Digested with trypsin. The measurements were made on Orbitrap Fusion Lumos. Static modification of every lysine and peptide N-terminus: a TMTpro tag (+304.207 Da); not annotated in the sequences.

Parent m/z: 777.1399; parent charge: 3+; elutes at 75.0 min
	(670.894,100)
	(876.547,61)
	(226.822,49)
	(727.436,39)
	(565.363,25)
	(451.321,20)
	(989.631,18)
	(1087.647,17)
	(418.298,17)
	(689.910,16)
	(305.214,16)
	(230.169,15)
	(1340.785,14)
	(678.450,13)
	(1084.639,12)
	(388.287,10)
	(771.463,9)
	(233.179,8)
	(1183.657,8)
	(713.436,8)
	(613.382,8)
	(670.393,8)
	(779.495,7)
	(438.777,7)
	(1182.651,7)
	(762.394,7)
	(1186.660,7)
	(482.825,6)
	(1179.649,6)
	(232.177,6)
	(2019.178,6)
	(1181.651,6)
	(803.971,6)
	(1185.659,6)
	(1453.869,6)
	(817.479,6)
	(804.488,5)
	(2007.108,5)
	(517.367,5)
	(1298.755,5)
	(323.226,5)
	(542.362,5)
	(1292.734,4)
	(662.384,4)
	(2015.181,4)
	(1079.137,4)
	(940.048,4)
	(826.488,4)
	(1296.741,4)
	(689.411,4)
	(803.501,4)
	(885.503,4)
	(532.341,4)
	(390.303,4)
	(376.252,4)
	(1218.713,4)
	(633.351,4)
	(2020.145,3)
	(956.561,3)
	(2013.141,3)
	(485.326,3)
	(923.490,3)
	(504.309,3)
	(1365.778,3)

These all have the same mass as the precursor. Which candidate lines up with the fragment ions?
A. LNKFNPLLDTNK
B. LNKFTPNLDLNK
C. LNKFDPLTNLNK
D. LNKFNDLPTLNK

Result: D, LNKFNDLPTLNK.

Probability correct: 99%
Fragment annotation:
* 670.894 = b6++
* 876.547 = y5
* 727.436 = b7++
* 565.363 = y2
* 451.321 = y1
* 989.631 = y6
* 418.298 = b1
* 305.214 = cleaved tag
* 1340.785 = b6
* 678.450 = y3
* 771.463 = parent-NH3+++
* 613.382 = b5++
* 779.495 = y4
* 438.777 = y5++
* 482.825 = b3++
* 1453.869 = b7
* 817.479 = b9-H2O++
* 662.384 = b6-NH3++
* 940.048 = b11++
* 826.488 = b9++
* 532.341 = b2
* 390.303 = a1
* 1218.713 = y8
* 956.561 = y11++
* 1365.778 = y9